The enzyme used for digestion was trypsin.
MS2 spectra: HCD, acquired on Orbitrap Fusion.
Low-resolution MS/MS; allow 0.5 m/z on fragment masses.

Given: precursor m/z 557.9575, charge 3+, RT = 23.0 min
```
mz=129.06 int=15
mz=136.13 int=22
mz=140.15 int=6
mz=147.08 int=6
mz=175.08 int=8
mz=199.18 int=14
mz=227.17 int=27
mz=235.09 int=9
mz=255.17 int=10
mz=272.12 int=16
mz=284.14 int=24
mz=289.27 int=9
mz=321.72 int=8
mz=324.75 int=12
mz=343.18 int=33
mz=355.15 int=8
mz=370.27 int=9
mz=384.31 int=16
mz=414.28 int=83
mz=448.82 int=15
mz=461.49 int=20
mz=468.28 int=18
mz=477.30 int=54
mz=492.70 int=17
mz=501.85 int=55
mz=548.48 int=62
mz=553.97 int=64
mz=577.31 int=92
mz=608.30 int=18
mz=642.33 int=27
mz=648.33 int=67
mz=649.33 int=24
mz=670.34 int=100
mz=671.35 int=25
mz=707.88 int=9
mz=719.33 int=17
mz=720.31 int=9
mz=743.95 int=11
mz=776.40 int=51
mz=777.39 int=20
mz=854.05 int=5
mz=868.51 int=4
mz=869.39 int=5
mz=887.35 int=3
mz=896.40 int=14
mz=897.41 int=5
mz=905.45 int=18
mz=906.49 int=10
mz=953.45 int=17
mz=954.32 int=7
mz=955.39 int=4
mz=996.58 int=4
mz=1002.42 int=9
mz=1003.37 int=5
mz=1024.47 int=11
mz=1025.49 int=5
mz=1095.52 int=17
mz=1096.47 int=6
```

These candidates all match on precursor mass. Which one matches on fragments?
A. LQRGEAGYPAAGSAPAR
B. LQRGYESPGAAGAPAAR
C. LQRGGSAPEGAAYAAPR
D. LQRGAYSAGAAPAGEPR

It is C, LQRGGSAPEGAAYAAPR. Matches among the b and y ions: 4 for A, 5 for B, 24 for C and 10 for D.

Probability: 0.99
Matched peaks:
mz,ion
175.08,y1+
272.12,y2+
343.18,y3+
414.28,y4+
577.31,y5+
289.27,y5++
648.33,y6+
324.75,y6++
719.33,y7+
776.40,y8+
905.45,y9+
1002.42,y10+
501.85,y10++
670.34,b7+
384.31,b8++
896.40,b9+
448.82,b9++
953.45,b10+
477.30,b10++
1024.47,b11+
1095.52,b12+
548.48,b12++
255.17,y2-NH3+
887.35,y9-H2O+
492.70,y10-H2O++
468.28,b10-H2O++
370.27,a3+
642.33,a7+
136.13,Y immonium
649.33,y6+ isotope
671.35,b7+ isotope
720.31,y7+ isotope
777.39,y8+ isotope
897.41,b9+ isotope
906.49,y9+ isotope
954.32,b10+ isotope
1003.37,y10+ isotope
1025.49,b11+ isotope
1096.47,b12+ isotope